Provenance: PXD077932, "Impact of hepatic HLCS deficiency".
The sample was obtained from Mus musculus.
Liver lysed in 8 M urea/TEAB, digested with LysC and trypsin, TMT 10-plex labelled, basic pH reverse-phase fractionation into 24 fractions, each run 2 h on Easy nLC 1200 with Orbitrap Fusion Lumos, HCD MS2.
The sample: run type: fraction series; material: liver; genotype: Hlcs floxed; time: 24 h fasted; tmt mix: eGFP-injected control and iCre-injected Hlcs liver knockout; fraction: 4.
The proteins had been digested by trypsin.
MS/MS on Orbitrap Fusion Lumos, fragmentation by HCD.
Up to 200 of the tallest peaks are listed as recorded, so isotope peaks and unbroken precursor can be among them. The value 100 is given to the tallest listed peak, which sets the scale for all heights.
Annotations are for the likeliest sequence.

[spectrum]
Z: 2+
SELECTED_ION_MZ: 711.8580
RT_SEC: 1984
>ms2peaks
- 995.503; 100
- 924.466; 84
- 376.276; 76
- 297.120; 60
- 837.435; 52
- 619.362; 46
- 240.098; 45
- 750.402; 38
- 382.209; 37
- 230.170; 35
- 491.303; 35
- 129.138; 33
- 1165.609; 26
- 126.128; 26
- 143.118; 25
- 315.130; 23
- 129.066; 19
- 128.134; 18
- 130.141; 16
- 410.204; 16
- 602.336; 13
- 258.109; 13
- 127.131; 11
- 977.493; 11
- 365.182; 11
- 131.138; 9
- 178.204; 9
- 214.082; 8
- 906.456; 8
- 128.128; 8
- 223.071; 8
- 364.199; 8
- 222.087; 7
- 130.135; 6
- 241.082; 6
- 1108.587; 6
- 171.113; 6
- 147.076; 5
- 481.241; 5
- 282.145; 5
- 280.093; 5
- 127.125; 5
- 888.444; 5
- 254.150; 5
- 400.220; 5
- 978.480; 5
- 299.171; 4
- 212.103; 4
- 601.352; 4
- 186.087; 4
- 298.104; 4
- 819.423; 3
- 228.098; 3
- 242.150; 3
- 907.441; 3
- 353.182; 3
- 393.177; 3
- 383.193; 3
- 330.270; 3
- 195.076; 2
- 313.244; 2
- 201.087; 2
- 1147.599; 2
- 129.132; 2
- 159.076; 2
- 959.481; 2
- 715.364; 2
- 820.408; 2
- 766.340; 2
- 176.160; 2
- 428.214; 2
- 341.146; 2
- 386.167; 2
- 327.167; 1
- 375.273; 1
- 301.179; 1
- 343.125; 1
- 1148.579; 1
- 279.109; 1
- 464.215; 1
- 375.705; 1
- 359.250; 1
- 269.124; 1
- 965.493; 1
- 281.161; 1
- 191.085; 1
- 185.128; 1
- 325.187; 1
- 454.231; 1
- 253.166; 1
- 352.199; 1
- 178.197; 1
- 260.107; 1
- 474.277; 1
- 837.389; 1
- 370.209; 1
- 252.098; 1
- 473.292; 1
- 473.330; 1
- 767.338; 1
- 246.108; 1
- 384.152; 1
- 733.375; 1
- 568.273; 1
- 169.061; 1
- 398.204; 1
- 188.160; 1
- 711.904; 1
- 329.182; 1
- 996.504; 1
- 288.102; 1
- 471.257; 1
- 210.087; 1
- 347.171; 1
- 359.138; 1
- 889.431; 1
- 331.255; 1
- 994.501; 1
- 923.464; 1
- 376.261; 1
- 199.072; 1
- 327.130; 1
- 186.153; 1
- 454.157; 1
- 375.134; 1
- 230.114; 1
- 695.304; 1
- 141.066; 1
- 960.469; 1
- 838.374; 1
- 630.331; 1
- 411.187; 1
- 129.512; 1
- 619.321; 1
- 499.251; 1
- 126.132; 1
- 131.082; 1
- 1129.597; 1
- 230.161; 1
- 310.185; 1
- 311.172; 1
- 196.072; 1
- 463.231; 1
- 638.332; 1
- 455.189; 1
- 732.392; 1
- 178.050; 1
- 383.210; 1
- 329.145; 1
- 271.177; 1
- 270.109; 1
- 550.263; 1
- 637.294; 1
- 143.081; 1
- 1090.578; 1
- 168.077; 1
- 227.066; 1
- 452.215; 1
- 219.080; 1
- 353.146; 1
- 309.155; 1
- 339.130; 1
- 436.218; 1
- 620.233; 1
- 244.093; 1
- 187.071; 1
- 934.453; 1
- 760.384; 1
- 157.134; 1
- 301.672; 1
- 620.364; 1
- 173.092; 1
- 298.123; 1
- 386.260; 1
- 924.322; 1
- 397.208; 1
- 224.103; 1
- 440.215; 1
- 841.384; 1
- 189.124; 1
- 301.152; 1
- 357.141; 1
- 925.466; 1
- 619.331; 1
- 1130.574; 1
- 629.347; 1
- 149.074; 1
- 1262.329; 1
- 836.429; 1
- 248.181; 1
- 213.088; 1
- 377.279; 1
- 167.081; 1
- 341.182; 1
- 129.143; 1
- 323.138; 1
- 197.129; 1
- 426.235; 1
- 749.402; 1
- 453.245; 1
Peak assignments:
376.276 → y(1)
491.303 → y(2)
619.362 → y(3)
750.402 → y(4)
837.435 → y(5)
924.466 → y(6)
995.503 → y(7)
1108.587 → y(8)
1165.609 → y(9)
258.109 → b(2)
315.130 → b(3)
428.214 → b(4)
499.251 → b(5)
359.250 → y(1)-NH3
473.292 → y(2)-H2O
474.277 → y(2)-NH3
601.352 → y(3)-H2O
602.336 → y(3)-NH3
732.392 → y(4)-H2O
733.375 → y(4)-NH3
819.423 → y(5)-H2O
820.408 → y(5)-NH3
906.456 → y(6)-H2O
907.441 → y(6)-NH3
977.493 → y(7)-H2O
978.480 → y(7)-NH3
1090.578 → y(8)-H2O
1147.599 → y(9)-H2O
1148.579 → y(9)-NH3
638.332 → y(10)-H2O++
240.098 → b(2)-H2O
241.082 → b(2)-NH3
297.120 → b(3)-H2O
298.104 → b(3)-NH3
410.204 → b(4)-H2O
411.187 → b(4)-NH3
481.241 → b(5)-H2O
568.273 → b(6)-H2O
230.114 → a(2)
400.220 → a(4)
471.257 → a(5)
131.082 → internal AS-CO
141.066 → internal AS-H2O
143.118 → internal GI-CO
157.134 → internal IA-CO
159.076 → internal AS
171.113 → internal GI
185.128 → internal IA
186.087 → internal QG
191.085 → internal SM-CO
219.080 → internal SM
228.098 → internal ASS-H2O
242.150 → internal GIA
244.093 → internal QD
246.108 → internal ASS
260.107 → internal MQ
299.171 → internal QGI
329.182 → internal GIAS
370.209 → internal QGIA
375.134 → internal MQD
230.170 → intact tag
126.128 → tag reporter
126.132 → tag reporter
127.125 → tag reporter
127.131 → tag reporter
128.128 → tag reporter
128.134 → tag reporter
129.132 → tag reporter
129.138 → tag reporter
129.143 → tag reporter
130.135 → tag reporter
130.141 → tag reporter
131.138 → tag reporter
298.123 → b(3)-H2O isotope
377.279 → y(1) isotope
620.364 → y(3) isotope
925.466 → y(6) isotope
996.504 → y(7) isotope
Peptide call: EQGIASSMQDK(tmt) (99%)
Theoretical neutral mass: 1421.7023 Da; Precursor error: -0.6 ppm; Explained intensity: 79%; Bond coverage: 9 of 10; Neutral mass: 1421.701 Da